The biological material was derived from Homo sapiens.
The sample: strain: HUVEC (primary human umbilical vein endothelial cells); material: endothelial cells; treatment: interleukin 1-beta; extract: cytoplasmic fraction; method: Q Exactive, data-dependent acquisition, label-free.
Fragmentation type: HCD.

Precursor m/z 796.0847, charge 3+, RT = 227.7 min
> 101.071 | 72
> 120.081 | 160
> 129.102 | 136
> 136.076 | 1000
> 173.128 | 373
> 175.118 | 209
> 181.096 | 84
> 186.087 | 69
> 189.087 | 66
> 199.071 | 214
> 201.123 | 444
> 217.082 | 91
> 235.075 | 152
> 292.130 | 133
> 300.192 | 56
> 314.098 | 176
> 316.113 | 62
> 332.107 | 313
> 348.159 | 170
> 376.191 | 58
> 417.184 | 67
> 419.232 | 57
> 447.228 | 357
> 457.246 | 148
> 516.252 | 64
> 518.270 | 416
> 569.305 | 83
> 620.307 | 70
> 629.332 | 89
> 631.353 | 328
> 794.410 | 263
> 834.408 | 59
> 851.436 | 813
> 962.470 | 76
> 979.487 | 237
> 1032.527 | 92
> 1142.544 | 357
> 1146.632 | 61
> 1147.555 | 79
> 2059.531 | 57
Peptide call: SLVSM(ox)LVTQGLVYQGYLAANSR
Confidence: 99%
Modifications: oxidation on M5; Molecular formula: C105H172N28O33S; Matched intensity: 75%; Organism: Homo sapiens
Fragment annotation:
> 101.071 | 72 imm(Q)
> 120.081 | 160 ?
> 129.102 | 136 ?
> 136.076 | 1000 imm(Y)
> 173.128 | 373 a2
> 175.118 | 209 y1
> 181.096 | 84 ?
> 186.087 | 69 internal-QG
> 189.087 | 66 ?
> 199.071 | 214 ?
> 201.123 | 444 b2
> 217.082 | 91 ?
> 235.075 | 152 internal-SM(ox)
> 292.130 | 133 internal-YQ
> 300.192 | 56 b3
> 314.098 | 176 ?
> 316.113 | 62 ?
> 332.107 | 313 ?
> 348.159 | 170 internal-SM(ox)L
> 376.191 | 58 y3
> 417.184 | 67 ?
> 419.232 | 57 ?
> 447.228 | 357 y4
> 457.246 | 148 ?
> 516.252 | 64 b5-H2O
> 518.270 | 416 y5
> 569.305 | 83 ?
> 620.307 | 70 ?
> 629.332 | 89 b6-H2O
> 631.353 | 328 y6
> 794.410 | 263 y7
> 834.408 | 59 y8-NH3
> 851.436 | 813 y8
> 962.470 | 76 y9-NH3
> 979.487 | 237 y9
> 1032.527 | 92 b10
> 1142.544 | 357 y10
> 1146.632 | 61 ?
> 1147.555 | 79 ?
> 2059.531 | 57 ?